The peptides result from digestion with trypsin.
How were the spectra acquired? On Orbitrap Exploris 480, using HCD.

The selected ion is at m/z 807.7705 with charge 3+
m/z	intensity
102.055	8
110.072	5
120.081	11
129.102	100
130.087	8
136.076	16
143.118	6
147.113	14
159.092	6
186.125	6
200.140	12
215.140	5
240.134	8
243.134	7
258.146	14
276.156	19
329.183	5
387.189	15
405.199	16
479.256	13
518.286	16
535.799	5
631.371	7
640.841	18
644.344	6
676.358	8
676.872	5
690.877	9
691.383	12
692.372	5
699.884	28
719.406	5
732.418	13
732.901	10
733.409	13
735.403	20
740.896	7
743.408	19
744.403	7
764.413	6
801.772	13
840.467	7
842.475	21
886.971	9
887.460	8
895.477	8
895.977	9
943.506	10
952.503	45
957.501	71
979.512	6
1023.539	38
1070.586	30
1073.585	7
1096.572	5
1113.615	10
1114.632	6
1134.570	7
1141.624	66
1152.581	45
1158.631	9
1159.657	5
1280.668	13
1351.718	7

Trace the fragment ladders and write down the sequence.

Precursor (3+) at m/z 807.7705: neutral mass 2420.290 Da.

The y series goes from the C-terminus, and its starting value is water plus a proton (19.018):
y1 147.113: +128.095 = K
y2 276.156: +129.043 = E
y3 405.199: +129.043 = E
y4 518.286: +113.087 = L/I
y5 631.371: +113.085 = L/I
y6 732.418: +101.047 = T
y7 895.477: +163.059 = Y
y8 952.503: +57.026 = G
y9 1023.539: +71.036 = A
y10 1152.581: +129.042 = E
y11 1280.668: +128.087 = K
y12 1351.718: +71.050 = A
MH+ - last y ion: 1069.58 = a stretch that the mass alone does not identify

Start at 1.007 (a proton) and follow the b series from the N-terminus:
b 644.344: +643.337 = a stretch that the mass alone does not identify
b 743.408: +99.064 = V
b 842.475: +99.067 = V
b 957.501: +115.026 = D
b 1070.586: +113.085 = L/I
b 1141.624: +71.038 = A

What the steps support is [643.337]VVDLAKEAGYTLLEEK; they leave the rest open. L is written for L/I.

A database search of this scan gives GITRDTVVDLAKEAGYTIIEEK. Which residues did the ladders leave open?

643.337 = GITRDT (calculated 643.329)
The whole peptide comes to 2420.280 Da, against 2420.290 measured.

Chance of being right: 0.99
Annotated peaks: 129.10 y1-H2O | 957.50 b9 | 1141.62 b11 | 952.50 y8 | 1152.58 y10 | 1023.54 y9 | 1070.59 b10 | 699.88 b13^2 | 842.48 b8 | 735.40 b14^2 | 743.41 b7 | 276.16 y2 | 640.84 y11^2 | 518.29 y4 | 405.20 y3 | 136.08 imm. Y | 387.19 y3-H2O | 147.11 y1 | 258.15 y2-H2O | 479.26 b9^2 | 1280.67 y11 | 733.41 y13^2 isotope | 801.77 p-H2O^3 | 732.42 y6 | 200.14 AK internal | 691.38 b13-H2O^2 isotope | 732.90 y13^2 | 943.51 b18-H2O^2 | 895.98 b17^2 | 690.88 b13-H2O^2 | 886.97 b17-H2O^2 | 130.09 y1-NH3 | 102.06 imm. E | 676.36 y12^2 | 895.48 y7 | 887.46 b17-NH3^2 | 1073.59 b20^2 | 631.37 y5 | 243.13 IE internal | 1351.72 y12 | 1134.57 y10-H2O | 644.34 b6 | 143.12 a2 | 329.18 AKE internal | 535.80 b10^2 | 215.14 IT internal